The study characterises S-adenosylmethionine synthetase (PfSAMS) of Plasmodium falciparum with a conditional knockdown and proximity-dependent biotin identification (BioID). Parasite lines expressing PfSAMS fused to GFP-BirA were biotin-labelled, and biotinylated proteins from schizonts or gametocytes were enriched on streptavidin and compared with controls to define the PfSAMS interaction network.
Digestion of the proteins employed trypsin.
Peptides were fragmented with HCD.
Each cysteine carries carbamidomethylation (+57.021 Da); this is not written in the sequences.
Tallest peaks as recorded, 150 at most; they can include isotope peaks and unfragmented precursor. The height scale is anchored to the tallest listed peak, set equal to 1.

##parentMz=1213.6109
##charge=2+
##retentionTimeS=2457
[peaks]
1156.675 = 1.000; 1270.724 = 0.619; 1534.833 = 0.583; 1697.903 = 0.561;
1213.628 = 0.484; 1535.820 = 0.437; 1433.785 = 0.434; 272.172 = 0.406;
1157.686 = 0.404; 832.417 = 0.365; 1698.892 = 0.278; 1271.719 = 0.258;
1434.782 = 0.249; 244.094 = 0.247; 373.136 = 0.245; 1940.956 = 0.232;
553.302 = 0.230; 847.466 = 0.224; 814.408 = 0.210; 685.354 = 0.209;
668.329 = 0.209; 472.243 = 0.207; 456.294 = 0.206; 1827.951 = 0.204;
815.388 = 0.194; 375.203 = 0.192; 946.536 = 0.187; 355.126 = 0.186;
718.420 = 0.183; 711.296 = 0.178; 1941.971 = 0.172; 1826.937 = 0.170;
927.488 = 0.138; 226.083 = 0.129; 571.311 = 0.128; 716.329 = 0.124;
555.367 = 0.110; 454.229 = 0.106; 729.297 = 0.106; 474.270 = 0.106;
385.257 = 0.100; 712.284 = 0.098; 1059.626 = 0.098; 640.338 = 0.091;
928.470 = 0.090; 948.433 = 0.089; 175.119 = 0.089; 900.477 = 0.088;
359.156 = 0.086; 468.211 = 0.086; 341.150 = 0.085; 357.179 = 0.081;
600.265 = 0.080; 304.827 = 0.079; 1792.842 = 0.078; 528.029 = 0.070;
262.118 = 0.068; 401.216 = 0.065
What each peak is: 175.12 = y1 +R; 272.17 = y2 +P; 385.26 = y3 +L; 456.29 = y4 +A; 555.37 = y5 +V; 718.42 = y6 +Y; 847.47 = y7 +E; 946.54 = y8 +V; 1059.63 = y9 +I; 1156.68 = y10 +P; 1270.72 = y11 +N; 1433.79 = y12 +Y; 1534.83 = y13 +T; 1697.90 = y14 +Y; 1826.94 = y15 +E; 1940.96 = y16 +N; 244.09 = b2 +EN; 373.14 = b3 +E; 600.27 = b5 +LN; 729.30 = b6 +E; 226.08 = b2-18; 355.13 = b3-18; 468.21 = b4-18; 711.30 = b6-18; 712.28 = b6-17; 357.18 = internal NEL; 1157.69 = y10 13C; 1271.72 = y11 13C; 1434.78 = y12 13C; 1698.89 = y14 13C; 1827.95 = y15 13C; 1941.97 = y16 13C
Peptide candidates:
#1 ENELNEYTYNPIVEYVALPR, 90%
Modifications: none | Calculated mass: 2425.1802 Da | Intensity explained: 66% | Backbone bonds with an ion: 18 of 19 | Observed mass: 2425.207 Da | Stretches of unproven order: E1-N2